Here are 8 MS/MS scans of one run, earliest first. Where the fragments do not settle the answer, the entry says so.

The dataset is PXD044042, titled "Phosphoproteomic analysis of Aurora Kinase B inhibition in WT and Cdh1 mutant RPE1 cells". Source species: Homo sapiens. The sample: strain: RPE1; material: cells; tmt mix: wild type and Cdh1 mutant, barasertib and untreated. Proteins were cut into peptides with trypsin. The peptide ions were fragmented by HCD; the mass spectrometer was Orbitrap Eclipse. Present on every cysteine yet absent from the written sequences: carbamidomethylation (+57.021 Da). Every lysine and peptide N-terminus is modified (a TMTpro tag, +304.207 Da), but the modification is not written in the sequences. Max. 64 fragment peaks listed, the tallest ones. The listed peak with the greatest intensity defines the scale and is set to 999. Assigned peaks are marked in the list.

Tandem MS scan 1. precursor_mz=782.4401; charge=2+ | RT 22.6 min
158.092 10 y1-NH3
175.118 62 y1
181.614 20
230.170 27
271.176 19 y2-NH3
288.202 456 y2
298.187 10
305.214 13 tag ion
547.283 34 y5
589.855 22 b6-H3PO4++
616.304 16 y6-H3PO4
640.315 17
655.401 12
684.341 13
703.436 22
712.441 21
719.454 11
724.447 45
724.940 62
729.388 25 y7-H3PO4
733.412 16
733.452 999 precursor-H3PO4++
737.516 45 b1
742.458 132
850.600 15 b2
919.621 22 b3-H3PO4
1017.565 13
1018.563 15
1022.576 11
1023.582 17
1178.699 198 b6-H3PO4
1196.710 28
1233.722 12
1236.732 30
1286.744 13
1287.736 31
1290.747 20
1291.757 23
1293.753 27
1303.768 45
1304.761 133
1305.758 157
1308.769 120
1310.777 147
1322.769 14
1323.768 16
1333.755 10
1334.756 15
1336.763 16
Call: KLS[Phospho]SGDLR
Assignment confidence: 0.98
Modifications: phosphorylation on S3 | Stretches of unproven order: S4-D6

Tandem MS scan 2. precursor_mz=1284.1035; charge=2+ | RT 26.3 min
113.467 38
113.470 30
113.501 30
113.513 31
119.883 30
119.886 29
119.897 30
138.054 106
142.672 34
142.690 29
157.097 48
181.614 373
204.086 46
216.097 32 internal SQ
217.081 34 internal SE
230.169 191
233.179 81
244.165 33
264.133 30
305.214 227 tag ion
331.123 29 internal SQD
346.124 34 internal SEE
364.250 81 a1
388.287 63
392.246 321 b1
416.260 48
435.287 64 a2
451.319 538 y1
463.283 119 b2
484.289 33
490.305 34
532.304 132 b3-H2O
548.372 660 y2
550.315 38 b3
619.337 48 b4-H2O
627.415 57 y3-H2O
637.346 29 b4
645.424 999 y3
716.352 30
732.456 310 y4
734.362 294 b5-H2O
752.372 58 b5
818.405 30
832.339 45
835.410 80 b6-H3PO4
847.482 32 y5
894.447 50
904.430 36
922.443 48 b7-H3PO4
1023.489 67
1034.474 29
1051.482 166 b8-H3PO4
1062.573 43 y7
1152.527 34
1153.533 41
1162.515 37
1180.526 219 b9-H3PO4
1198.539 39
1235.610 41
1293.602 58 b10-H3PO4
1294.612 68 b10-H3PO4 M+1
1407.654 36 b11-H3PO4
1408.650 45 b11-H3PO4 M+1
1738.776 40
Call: SASSDT[Phospho]SEELNSQDSPPK
Assignment confidence: 0.50
Lower-ranked matches: SASSDTS[Phospho]EELNSQDSPPK (0.35); SASS[Phospho]DTSEELNSQDSPPK (0.10)
The doubt is over which residue is modified.

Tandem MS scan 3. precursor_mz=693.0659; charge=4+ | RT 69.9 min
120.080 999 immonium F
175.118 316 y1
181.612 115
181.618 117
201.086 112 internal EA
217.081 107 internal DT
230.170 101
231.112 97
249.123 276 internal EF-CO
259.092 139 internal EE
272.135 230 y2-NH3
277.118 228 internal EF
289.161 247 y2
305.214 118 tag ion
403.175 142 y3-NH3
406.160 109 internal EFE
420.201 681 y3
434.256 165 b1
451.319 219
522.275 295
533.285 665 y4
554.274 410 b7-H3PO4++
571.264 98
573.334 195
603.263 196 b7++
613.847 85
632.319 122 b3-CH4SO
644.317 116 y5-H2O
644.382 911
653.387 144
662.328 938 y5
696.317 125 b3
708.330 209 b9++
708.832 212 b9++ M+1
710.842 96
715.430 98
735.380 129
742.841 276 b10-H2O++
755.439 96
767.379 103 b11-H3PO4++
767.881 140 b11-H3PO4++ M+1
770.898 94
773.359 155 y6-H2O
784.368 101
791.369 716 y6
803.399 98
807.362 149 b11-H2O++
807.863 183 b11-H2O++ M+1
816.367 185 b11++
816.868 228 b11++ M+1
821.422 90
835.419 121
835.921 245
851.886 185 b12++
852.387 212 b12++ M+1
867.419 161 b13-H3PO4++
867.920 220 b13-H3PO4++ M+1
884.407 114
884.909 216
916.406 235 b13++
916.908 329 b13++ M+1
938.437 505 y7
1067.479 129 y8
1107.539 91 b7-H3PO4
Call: EM[Oxidation]DTART[Phospho]PLSEAEFEEIMNR
Assignment confidence: 0.60
Lower-ranked matches: EM[Oxidation]DT[Phospho]ARTPLSEAEFEEIMNR (0.40)
The doubt is over which residue is modified.

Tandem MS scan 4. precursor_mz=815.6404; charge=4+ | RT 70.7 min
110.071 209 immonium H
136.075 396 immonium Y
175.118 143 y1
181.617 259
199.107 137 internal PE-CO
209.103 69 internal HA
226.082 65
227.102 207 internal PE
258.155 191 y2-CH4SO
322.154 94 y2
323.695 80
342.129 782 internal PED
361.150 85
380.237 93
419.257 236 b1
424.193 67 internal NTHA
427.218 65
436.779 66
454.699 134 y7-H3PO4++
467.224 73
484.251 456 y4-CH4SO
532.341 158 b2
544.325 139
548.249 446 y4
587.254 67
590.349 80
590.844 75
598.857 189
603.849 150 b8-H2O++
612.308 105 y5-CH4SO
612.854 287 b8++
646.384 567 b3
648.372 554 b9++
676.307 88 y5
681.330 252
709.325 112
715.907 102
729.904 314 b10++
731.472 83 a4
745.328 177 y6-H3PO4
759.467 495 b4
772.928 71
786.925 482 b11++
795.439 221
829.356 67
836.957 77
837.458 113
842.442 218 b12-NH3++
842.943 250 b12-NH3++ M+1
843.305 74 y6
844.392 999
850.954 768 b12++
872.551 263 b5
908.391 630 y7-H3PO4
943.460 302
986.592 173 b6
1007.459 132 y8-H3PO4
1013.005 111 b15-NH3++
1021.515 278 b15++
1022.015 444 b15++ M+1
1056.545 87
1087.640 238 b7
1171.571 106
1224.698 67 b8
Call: NLNIINTHAYNQPEDLVYS[Phospho]QPEM[Oxidation]R
Assignment confidence: 0.99
Modifications: phosphorylation on S19 and oxidation on M23 | Stretches of unproven order: P13-D15, L16-Y18, P21-E22

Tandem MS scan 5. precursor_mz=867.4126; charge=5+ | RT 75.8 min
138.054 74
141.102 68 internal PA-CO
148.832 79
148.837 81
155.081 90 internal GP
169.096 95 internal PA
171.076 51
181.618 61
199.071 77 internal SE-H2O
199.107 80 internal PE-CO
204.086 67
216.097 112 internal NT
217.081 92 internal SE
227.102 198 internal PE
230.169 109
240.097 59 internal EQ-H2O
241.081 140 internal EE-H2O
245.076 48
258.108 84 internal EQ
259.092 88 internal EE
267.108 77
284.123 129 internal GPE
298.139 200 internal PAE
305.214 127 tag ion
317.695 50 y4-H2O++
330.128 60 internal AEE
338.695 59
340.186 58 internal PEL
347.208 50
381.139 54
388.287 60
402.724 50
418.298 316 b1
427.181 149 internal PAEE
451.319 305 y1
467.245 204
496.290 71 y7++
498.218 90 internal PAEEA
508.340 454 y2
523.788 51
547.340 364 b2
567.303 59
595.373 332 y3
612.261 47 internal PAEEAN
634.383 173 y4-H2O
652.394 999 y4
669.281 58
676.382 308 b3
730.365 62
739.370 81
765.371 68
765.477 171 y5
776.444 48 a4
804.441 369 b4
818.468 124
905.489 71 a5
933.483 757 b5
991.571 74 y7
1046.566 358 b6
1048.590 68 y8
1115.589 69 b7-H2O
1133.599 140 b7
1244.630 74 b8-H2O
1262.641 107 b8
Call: IEEQELSENTS[Phospho]LPAEEANGSLSEEEANGPELGSGK
Assignment confidence: 0.30
Lower-ranked matches: IEEQELSENTSLPAEEANGS[Phospho]LSEEEANGPELGSGK (0.20); IEEQELSENTSLPAEEANGSLS[Phospho]EEEANGPELGSGK (0.20); IEEQELSENT[Phospho]SLPAEEANGSLSEEEANGPELGSGK (0.15)
The doubt is over which residue is modified.

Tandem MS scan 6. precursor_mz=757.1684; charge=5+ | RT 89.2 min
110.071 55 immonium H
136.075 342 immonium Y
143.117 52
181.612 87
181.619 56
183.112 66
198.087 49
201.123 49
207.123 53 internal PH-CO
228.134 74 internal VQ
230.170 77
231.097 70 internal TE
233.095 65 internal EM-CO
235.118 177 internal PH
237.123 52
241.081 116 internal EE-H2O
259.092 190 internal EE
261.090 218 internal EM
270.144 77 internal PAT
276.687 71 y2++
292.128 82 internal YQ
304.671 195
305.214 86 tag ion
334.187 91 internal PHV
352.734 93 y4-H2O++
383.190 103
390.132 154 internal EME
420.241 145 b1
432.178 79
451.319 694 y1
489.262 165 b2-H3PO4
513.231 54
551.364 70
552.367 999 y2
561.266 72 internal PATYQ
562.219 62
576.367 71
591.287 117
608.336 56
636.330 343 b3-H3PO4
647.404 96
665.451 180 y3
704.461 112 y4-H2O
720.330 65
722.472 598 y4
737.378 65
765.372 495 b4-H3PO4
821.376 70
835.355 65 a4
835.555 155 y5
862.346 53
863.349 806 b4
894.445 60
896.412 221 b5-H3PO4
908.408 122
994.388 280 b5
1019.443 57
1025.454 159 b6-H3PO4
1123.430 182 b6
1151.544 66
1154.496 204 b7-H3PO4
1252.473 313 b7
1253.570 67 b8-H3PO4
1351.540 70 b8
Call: DS[Phospho]FEMEEVQSTEGEAPHVPATYQLGLTK
Assignment confidence: 0.90
Modifications: phosphorylation on S2 | Stretches of unproven order: S2-E4, Q9-Q23

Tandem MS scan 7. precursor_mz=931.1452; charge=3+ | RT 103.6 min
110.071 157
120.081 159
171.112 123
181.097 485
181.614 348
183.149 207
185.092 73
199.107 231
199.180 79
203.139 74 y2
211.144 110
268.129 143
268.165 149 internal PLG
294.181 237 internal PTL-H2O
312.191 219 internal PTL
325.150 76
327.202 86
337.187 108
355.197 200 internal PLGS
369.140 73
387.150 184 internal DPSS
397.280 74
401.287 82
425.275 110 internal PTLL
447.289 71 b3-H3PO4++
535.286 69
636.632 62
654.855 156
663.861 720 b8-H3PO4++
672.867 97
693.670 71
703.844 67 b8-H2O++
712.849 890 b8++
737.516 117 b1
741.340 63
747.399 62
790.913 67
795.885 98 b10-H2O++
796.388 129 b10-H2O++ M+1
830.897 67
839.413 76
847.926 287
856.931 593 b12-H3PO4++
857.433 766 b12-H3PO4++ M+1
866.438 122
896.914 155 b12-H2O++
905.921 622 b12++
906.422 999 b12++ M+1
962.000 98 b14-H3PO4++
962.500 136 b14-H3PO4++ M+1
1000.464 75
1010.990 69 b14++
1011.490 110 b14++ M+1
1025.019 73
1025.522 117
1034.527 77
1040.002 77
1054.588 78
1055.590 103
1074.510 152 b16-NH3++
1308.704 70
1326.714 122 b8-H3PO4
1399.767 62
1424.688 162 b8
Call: KSS[Phospho]SSSGDPSSDPLGSPTLLAL
Assignment confidence: 0.45
Lower-ranked matches: KS[Phospho]SSSSGDPSSDPLGSPTLLAL (0.25); KSSSSS[Phospho]GDPSSDPLGSPTLLAL (0.05); KSSSS[Phospho]SGDPSSDPLGSPTLLAL (0.05)
The doubt is over which residue is modified.

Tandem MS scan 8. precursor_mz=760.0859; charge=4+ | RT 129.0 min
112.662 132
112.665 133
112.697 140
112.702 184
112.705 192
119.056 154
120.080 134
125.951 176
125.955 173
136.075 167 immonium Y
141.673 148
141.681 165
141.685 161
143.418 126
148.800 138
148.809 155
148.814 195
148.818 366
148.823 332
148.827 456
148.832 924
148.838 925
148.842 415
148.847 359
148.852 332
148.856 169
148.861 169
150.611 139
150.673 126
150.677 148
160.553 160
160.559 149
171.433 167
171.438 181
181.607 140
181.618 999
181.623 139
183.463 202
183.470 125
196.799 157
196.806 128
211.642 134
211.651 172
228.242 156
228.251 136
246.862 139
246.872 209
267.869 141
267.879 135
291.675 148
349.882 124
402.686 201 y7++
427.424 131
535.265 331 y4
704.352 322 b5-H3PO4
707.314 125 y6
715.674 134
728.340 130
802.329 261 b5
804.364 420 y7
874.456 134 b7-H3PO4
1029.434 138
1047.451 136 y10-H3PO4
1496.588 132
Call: SES[Phospho]GGLGVSMVEYVLSSS[Phospho]PGDSCLR
Assignment confidence: 0.30
Lower-ranked matches: SES[Phospho]GGLGVSMVEYVLS[Phospho]SSPGDSCLR (0.25); SES[Phospho]GGLGVSMVEYVLSS[Phospho]SPGDSCLR (0.10); S[Phospho]ESGGLGVSMVEYVLSSS[Phospho]PGDSCLR (0.10)
The doubt is over which residue is modified.